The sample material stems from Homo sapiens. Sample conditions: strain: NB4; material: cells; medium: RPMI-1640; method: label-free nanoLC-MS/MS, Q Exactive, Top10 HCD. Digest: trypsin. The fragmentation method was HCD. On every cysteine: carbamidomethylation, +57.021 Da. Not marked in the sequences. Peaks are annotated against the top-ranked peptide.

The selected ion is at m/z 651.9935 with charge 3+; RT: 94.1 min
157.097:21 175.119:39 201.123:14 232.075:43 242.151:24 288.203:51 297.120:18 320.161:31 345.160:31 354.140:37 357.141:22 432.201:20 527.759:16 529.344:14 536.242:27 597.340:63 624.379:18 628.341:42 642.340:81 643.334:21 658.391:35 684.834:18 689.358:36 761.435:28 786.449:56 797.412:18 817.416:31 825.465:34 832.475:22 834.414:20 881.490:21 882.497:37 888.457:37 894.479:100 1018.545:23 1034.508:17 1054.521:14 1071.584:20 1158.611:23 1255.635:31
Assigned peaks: 175.12 is y1+, 232.08 is b2+, 288.20 is y2+, 345.16 is b3+, 527.76 is y9++, 597.34 is y5+, 684.83 is y12++, 894.48 is y8+, 1054.52 is y9+
Putative IDs:
1. [Carbamyl]-GMLQLLSNCPAETAHLR (prob. 0.99)
Calculated monoisotopic mass: 1952.9561 Da
Matched intensity: 30%
Bonds covered: 8 of 16
From protein: Transformation/transcription domain-associated protein (TRRAP, Q9Y4A5)
Position in protein: 312-328
Measured neutral mass: 1952.959 Da